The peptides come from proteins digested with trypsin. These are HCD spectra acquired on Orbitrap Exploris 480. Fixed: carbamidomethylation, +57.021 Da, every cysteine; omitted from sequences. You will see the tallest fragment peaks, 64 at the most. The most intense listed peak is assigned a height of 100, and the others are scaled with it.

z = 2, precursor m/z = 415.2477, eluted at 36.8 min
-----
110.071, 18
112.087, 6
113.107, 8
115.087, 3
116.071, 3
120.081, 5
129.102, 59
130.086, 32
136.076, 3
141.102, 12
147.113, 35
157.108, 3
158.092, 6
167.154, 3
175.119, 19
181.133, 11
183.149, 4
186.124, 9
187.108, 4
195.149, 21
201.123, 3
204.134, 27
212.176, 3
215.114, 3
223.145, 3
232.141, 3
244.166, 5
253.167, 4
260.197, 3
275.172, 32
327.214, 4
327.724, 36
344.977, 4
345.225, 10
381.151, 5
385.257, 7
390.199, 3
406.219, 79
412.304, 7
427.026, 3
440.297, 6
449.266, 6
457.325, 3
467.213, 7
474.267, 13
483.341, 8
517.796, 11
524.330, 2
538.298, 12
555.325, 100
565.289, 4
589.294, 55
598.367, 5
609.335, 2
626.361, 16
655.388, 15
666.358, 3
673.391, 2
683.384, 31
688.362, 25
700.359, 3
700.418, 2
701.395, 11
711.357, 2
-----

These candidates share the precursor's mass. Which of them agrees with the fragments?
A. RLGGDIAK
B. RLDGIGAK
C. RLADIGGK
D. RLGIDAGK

D, which is RLGIDAGK. Matched b and y ions per candidate: 4 for A, 6 for B, 5 for C and 10 for D.

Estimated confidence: 99%
Marked peaks:
  112.087 imm. R-NH3
  129.102 y(1)-H2O
  130.086 y(1)-NH3
  147.113 y(1)
  186.124 y(2)-H2O
  187.108 y(2)-NH3
  204.134 y(2)
  253.167 b(2)-NH3
  275.172 y(3)
  327.214 b(3)
  390.199 y(4)
  412.304 a(4)
  440.297 b(4)
  538.298 b(5)-NH3
  555.325 b(5)
  598.367 a(6)
  609.335 b(6)-NH3
  626.361 b(6)
  655.388 a(7)
  666.358 b(7)-NH3
  673.391 y(7)
  683.384 b(7)